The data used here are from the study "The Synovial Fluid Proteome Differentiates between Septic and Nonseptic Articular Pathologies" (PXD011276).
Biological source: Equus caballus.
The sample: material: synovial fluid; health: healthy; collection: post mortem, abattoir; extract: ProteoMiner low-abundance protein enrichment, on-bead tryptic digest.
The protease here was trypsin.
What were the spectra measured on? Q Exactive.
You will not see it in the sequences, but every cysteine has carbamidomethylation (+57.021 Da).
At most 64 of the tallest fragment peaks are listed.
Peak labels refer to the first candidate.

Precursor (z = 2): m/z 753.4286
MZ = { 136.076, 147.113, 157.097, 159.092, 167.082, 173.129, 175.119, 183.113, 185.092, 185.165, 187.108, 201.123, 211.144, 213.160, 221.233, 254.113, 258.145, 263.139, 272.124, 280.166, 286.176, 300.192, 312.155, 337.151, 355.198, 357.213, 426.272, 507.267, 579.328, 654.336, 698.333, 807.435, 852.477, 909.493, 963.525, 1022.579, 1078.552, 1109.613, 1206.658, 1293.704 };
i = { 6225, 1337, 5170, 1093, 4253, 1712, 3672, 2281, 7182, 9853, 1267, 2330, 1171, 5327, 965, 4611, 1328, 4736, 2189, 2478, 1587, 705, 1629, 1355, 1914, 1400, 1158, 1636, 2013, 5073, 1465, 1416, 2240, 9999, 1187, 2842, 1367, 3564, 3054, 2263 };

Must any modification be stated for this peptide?
No, none to report.

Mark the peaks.
y1 +R = 175.119, y4 +FNA = 507.267, y5 +F = 654.336, y7 +VV = 852.477, y8 +G = 909.493, y9 +L = 1022.579, y10 +S = 1109.613, y11 +P = 1206.658, y12 +S = 1293.704, b2 +LV = 213.160, b3 +S = 300.192, a2 = 185.165, GV internal = 157.097, SP-H2O internal = 167.082, SP internal = 185.092, VS internal = 187.108, SPS-H2O internal = 254.113, SLG internal = 258.145, SPS internal = 272.124, PSLG internal = 355.198, SLGV internal = 357.213

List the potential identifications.
LVSPSLGVVFFNAR (0.99)
Another precursor seems to contribute: VTEVDGVLDALYGR (2+, m/z 753.90): b2 = 201.123, y5 = 579.328, y7 = 807.435, y9 = 963.525, y10 = 1078.552